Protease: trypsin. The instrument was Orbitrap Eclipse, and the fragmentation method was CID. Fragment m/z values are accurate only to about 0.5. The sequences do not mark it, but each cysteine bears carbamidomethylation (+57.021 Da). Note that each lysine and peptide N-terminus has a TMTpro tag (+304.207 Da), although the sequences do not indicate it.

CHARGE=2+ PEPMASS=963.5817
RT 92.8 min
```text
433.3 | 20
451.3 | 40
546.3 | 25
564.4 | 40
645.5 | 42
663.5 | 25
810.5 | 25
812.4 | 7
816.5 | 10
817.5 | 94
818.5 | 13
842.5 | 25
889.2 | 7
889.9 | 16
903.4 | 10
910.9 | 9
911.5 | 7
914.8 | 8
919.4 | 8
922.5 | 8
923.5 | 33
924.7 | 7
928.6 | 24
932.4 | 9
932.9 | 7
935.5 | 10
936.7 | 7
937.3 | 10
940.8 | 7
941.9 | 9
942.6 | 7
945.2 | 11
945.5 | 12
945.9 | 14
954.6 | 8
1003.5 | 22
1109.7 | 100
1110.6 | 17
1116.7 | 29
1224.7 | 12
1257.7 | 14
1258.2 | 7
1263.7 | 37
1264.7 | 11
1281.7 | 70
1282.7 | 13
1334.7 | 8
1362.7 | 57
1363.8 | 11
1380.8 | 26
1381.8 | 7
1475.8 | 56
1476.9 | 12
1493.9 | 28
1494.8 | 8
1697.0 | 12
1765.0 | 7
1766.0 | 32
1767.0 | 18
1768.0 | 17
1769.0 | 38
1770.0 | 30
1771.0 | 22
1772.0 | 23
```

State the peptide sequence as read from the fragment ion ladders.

Since the precursor at m/z 963.5817 has charge 2+, its neutral mass is 1925.149 Da.

y series (read from the C-terminus; start 19.018, water plus a proton):
y1 451.3: +432.3 = K(+304.21)
y2 564.4: +113.1 = L/I
y3 663.5: +99.1 = V
y4 810.5: +147.0 = F
y5 923.5: +113.0 = L/I
y(n) 1109.7: +186.2 = a gap, perhaps W, or A + D, or E + G, or S + V
y(n) 1224.7: +115.0 = D
y(n) 1281.7: +57.0 = G
y(n) 1380.8: +99.1 = V
y(n) 1493.9: +113.1 = L/I
Interval from the last y ion to the full peptide (MH+): 432.3 = Q with the terminal +304.21

b series from the N-terminal end, starting value H+ (1.007):
b1 433.3: +432.3 = Q with the terminal +304.21
b2 546.3: +113.0 = L/I
b3 645.5: +99.2 = V
b5 817.5: +172.0 = a gap, perhaps A + T, or D + G
b(n) 1003.5: +186.0 = a gap, perhaps W, or A + D, or E + G, or S + V
b(n) 1116.7: +113.2 = L/I
b(n) 1263.7: +147.0 = F
b(n) 1362.7: +99.0 = V
b(n) 1475.8: +113.1 = L/I
Mass difference, last b ion to MH+ minus H2O: 432.3 = K(+304.21)

What the steps support is QLVGD(186.0 Da)LFVLK; they leave the rest open. L is written for L/I.

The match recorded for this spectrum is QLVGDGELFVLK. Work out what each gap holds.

- GE: calculated 186.064, observed 186.0
Its calculated mass is 1925.148 Da, and the precursor gives 1925.149.

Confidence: confident, 99%
Fragment assignments:
| m/z | ion |
|---|---|
| 433.3 | b1 |
| 451.3 | y1 |
| 546.3 | b2 |
| 564.4 | y2 |
| 645.5 | b3 |
| 663.5 | y3 |
| 810.5 | y4 |
| 817.5 | b5 |
| 818.5 | b5 isotope |
| 923.5 | y5 |
| 954.6 | precursor-H2O++ |
| 1003.5 | b7 |
| 1109.7 | y7 |
| 1110.6 | y7 isotope |
| 1116.7 | b8 |
| 1224.7 | y8 |
| 1263.7 | b9 |
| 1281.7 | y9 |
| 1282.7 | y9 isotope |
| 1334.7 | a10 |
| 1362.7 | b10 |
| 1380.8 | y10 |
| 1381.8 | y10 isotope |
| 1475.8 | b11 |
| 1493.9 | y11 |
| 1494.8 | y11 isotope |